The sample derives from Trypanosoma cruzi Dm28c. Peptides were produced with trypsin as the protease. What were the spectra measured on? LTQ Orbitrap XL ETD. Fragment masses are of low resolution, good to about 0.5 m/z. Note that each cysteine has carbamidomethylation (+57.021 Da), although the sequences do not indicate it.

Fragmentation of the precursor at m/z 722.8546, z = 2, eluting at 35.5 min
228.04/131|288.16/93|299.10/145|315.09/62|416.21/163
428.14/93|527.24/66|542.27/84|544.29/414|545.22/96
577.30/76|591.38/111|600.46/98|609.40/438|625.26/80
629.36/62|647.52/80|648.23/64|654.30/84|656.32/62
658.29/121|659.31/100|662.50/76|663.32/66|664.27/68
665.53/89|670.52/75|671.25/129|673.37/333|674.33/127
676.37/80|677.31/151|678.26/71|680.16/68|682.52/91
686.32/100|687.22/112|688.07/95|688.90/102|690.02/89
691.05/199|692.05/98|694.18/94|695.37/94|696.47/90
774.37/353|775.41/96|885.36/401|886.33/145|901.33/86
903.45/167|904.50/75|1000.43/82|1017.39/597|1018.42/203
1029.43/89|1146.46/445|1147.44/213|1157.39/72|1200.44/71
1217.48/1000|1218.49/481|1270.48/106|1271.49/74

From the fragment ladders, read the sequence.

From precursor m/z 722.8546 and charge 2+, the neutral mass comes to 1443.695 Da.

Starting from water plus a proton (19.018), the y series reads from the C-terminus:
y2 288.16: +269.14 = a gap that could be L/I + R
y3 416.21: +128.05 = K/Q
y4 544.29: +128.08 = K/Q
y5 673.37: +129.08 = E
y6 774.37: +101.00 = T
y7 903.45: +129.08 = a gap consistent with E
y8 1017.39: +113.94 = N
y9 1146.46: +129.07 = E
y10 1217.48: +71.02 = A
Whole peptide (MH+) minus the last y ion: 227.22 = a gap that could be A + R, or K/Q + V, or L/I + N

b ladder, read from the N-terminal end, beginning with a proton (1.007):
b2 228.04: +227.03 = a gap that could be A + R, or K/Q + V, or L/I + N
b3 299.10: +71.06 = A
b4 428.14: +129.04 = E
b5 542.27: +114.13 = N
b6 671.25: +128.98 = a gap consistent with E
b8 901.33: +230.08 = a gap that could be D + D, or E + T, or M + V
b9 1029.43: +128.10 = K/Q
b10 1157.39: +127.96 = K/Q
b11 1270.48: +113.09 = L/I
From the last b ion to the whole peptide (MH+, less water): 156.21 = R

The steps fix <227.03>AEN<128.98>TE(K/Q)(K/Q)LR, where a mass stands for residues that they leave open. Any L could be I.

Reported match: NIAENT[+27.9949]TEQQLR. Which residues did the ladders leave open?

- NI: calculated 227.127, observed 227.03
- T[+27.9949]: calculated 129.043, observed 128.98
Peptide mass: 1443.695 Da (calculated).

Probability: 0.90
What each peak is:
228.04	b(2)
288.16	y(2)
299.10	b(3)
416.21	y(3)
428.14	b(4)
527.24	y(4)-NH3
542.27	b(5)
544.29	y(4)
545.22	y(4) iso1
609.40	y(10)(2+)
654.30	b(6)-NH3
656.32	y(5)-NH3
671.25	b(6)
673.37	y(5)
674.33	y(5) iso1
774.37	y(6)
775.41	y(6) iso1
901.33	b(8)
903.45	y(7)
904.50	y(7) iso1
1000.43	y(8)-NH3
1017.39	y(8)
1018.42	y(8) iso1
1029.43	b(9)
1146.46	y(9)
1147.44	y(9) iso1
1157.39	b(10)
1200.44	y(10)-NH3
1217.48	y(10)
1218.49	y(10) iso1
1270.48	b(11)
1271.49	b(11) iso1